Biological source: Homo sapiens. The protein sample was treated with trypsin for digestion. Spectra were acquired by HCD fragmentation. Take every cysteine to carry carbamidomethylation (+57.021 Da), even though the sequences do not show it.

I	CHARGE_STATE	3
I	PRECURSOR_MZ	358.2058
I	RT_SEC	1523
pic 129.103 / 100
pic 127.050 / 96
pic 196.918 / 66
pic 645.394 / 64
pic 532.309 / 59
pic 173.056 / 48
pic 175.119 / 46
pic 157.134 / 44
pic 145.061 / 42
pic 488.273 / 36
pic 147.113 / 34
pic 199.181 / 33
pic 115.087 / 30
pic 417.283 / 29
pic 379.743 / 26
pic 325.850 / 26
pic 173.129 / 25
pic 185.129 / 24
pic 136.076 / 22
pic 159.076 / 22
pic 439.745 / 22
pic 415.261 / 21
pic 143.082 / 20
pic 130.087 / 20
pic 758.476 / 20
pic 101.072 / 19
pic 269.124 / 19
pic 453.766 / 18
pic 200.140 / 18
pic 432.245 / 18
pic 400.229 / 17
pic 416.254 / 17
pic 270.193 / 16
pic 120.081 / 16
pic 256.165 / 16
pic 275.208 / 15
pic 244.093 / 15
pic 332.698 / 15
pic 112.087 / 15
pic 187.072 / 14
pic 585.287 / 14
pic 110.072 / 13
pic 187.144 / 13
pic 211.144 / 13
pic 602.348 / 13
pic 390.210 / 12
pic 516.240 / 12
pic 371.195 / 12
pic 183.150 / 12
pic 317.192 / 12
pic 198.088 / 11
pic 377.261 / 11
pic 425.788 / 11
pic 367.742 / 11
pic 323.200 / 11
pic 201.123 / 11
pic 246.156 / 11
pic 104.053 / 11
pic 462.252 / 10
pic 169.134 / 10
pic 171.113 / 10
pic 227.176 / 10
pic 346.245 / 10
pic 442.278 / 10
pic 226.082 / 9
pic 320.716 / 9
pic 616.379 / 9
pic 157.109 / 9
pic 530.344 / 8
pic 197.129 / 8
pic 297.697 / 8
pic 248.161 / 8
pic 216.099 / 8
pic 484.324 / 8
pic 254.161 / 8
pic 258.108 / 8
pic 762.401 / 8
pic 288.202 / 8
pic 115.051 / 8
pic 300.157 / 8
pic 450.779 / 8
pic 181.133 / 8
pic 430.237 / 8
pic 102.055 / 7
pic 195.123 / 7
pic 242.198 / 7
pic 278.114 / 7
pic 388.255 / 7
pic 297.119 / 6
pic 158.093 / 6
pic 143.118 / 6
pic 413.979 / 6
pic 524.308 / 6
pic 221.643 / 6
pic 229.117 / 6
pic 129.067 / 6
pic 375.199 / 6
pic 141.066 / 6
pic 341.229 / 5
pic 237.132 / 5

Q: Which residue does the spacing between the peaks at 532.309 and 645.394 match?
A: Taking the difference yields 113.085, in agreement with leucine or isoleucine (L/I), residue mass 113.084.

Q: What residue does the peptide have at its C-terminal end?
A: The residue is lysine (K).

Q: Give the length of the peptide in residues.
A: The peptide has 11 residues.

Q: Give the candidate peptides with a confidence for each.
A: GDAALLDAAKK
ID confidence: 99%

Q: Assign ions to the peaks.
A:
- y1-H2O, 129.103
- y1-NH3, 130.087
- a2, 145.061
- y1, 147.113
- b2, 173.056
- a3, 216.099
- b3-H2O, 226.082
- b3, 244.093
- internal AAL, 256.165
- internal DAA, 258.108
- y2, 275.208
- b4-H2O, 297.119
- internal LDA, 300.157
- y6²⁺, 323.200
- y3, 346.245
- internal DAAL, 371.195
- y7²⁺, 379.743
- y8²⁺, 415.261
- y4, 417.283
- y9²⁺, 450.779
- y5, 532.309
- y6, 645.394
- y7, 758.476

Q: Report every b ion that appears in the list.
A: b2 and b3.

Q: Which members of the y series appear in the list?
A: y1, y2, y3, y4, y5, y6, y7, y8 and y9.